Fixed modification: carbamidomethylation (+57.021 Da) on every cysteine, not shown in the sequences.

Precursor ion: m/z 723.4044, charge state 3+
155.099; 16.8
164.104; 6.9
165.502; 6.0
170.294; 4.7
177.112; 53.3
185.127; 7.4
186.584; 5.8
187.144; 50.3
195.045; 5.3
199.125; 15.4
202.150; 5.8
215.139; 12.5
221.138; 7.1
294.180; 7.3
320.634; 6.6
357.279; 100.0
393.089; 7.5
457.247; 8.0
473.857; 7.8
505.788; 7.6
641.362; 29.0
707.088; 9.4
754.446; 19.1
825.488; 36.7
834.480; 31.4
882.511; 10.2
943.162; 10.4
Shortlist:
  TISNLSSGIQASALALALYFK [90%]
PTMs: none; Chemical formula: C99H162N24O30; Theoretical neutral mass: 2167.1889 Da; Precursor error: +1.2 ppm; Intensity explained: 33%; Backbone bonds with an ion: 6 of 20
Fragment annotation:
155.099; 16.8 ?
164.104; 6.9 ?
165.502; 6.0 ?
170.294; 4.7 ?
177.112; 53.3 ?
185.127; 7.4 ?
186.584; 5.8 ?
187.144; 50.3 a2
195.045; 5.3 ?
199.125; 15.4 ?
202.150; 5.8 ?
215.139; 12.5 b2
221.138; 7.1 ?
294.180; 7.3 y2
320.634; 6.6 ?
357.279; 100.0 ?
393.089; 7.5 ?
457.247; 8.0 y3
473.857; 7.8 ?
505.788; 7.6 ?
641.362; 29.0 y5
707.088; 9.4 ?
754.446; 19.1 y6
825.488; 36.7 y7
834.480; 31.4 ?
882.511; 10.2 ?
943.162; 10.4 ?

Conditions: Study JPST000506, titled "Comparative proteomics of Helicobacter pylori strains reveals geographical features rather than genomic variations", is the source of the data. Sample conditions: organism: Helicobacter pylori. The proteins were cleaved with trypsin.